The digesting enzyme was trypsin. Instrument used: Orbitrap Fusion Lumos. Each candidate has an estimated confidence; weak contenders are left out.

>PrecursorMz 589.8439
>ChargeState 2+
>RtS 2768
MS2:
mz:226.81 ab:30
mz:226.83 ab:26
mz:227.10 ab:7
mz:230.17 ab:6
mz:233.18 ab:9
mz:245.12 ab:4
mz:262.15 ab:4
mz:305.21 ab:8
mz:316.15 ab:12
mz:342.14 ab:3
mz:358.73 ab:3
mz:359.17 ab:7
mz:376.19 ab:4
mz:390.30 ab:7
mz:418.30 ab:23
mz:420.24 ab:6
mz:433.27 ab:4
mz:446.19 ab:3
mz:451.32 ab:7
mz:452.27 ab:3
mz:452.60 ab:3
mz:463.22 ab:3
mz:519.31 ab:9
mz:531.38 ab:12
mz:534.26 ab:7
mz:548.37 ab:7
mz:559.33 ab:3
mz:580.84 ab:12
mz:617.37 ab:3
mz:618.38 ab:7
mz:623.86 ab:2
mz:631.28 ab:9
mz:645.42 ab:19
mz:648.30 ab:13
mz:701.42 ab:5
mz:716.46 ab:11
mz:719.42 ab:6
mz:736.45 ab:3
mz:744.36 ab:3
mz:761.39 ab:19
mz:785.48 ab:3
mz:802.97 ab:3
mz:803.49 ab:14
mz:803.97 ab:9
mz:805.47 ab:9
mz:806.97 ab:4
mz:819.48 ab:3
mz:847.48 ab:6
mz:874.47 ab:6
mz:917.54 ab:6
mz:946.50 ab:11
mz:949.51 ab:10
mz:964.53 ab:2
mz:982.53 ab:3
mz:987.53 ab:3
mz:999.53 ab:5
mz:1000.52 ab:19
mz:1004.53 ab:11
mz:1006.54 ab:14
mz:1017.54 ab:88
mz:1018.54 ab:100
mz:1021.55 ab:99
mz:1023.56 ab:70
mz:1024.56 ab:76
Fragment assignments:
mz,ion
262.15,y2+ +SR
376.19,y3+ +N
463.22,y4+ +S
534.26,y5+ +A
648.30,y6+ +N
761.39,y7+ +L
418.30,b1+ +(tmtpro)-L
531.38,b2+ +L
645.42,b3+ +N
716.46,b4+ +A
803.49,b5+ +S
917.54,b6+ +N
245.12,y2-NH3+
359.17,y3-NH3+
446.19,y4-NH3+
631.28,y6-NH3+
744.36,y7-NH3+
785.48,b5-H2O+
987.53,b7-NH3+
390.30,a1+
580.84,parent-H2O++
305.21,whole tag
Likeliest peptide: (tmtpro)-LLNASNSR (99%)
PTMs: a TMTpro tag on the N-terminus
Mass error: -0.6 ppm
Explained intensity: 21%
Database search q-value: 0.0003